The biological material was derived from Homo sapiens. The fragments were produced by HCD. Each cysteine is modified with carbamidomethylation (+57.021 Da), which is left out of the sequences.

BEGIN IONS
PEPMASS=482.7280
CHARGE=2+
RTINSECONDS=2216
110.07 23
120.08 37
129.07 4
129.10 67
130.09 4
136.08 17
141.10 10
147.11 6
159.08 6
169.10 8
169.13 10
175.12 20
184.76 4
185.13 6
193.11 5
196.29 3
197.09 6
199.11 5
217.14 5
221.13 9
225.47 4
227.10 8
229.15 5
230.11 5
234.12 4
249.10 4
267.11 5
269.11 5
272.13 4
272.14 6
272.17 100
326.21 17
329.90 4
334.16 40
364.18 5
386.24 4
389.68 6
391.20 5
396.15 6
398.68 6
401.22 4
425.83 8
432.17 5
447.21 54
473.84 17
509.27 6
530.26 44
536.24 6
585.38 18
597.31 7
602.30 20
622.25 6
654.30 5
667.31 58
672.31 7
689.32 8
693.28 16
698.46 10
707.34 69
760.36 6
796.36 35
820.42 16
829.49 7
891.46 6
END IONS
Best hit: APEHEEPR 99%
Modified residues: none
Elemental formula: C40H61N13O15
Precursor mass error: +0.5 ppm
Intensity explained: 49%
Source protein: Glucoside xylosyltransferase 1 (GXYLT1, Q4G148)
Position in protein: 245-252
Organism: Homo sapiens
Neutral mass: 963.441 Da
Stretches of unproven order: none
Marked peaks:
* 272.17 = y2
* 667.31 = y5
* 447.21 = y7^2
* 530.26 = y4
* 334.16 = y5^2
* 796.36 = y6
* 110.07 = Imm-H
* 175.12 = y1
* 693.28 = b6
* 141.10 = a2
* 169.10 = b2
* 227.10 = internal-PE
* 398.68 = y6^2
* 389.68 = y6-H2O^2
* 396.15 = internal-EHE
* 622.25 = internal-PEHEE
* 199.11 = internal-PE-CO
* 267.11 = internal-EH
* 401.22 = y3
* 249.10 = internal-EH-H2O